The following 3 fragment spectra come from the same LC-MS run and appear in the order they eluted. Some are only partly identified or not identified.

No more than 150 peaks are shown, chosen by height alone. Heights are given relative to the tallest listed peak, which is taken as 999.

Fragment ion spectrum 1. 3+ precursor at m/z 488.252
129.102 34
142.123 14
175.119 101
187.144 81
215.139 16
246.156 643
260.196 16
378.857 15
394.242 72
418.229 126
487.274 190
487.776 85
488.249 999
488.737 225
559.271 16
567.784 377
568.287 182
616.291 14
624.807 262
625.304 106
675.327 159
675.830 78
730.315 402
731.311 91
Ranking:
* LTNPSDQNYVRR: highly likely
Observed mass: 1461.734 Da
Interpreted peaks: parent+++ at 488.25, y_9++ at 567.78, y_10++ at 624.81, y_9++ isotope at 568.29, y_11++ at 675.33, y_6++ at 418.23, y_10++ isotope at 625.30, y_1 at 175.12, a_2 at 187.14, y_11++ isotope at 675.83, y_9-NH3++ at 559.27, b_2 at 215.14, y_9+++ at 378.86, y_10-NH3++ at 616.29

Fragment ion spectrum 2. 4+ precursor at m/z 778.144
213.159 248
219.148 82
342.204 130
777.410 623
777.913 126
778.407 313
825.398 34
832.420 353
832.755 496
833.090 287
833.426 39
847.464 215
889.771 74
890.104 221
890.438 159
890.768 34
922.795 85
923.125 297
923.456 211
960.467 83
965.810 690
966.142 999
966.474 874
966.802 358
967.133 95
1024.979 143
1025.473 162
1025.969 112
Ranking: no peptide assigned
Observed mass: 3108.547 Da

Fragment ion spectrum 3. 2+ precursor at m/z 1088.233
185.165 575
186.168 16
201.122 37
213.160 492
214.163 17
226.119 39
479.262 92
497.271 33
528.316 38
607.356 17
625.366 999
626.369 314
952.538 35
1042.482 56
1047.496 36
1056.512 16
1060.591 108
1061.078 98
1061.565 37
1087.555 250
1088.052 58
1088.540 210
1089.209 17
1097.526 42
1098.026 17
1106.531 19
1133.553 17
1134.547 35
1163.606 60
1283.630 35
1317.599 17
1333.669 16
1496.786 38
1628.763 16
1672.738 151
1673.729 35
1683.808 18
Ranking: no confident match
Observed mass: 2174.451 Da

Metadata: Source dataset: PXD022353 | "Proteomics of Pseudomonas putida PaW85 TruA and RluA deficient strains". Taxon: Pseudomonas putida KT2440. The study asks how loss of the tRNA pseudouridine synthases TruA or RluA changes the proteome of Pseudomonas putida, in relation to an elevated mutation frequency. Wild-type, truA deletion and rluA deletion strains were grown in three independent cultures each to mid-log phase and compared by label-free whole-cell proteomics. Recorded for this sample: strain: PaW85 (KT2440 isogenic); material: whole cells; genotype: wild type; medium: M9 glucose + casamino acids; time: mid-log phase. Protease for the digest: trypsin. The measurements were made on LTQ Orbitrap XL.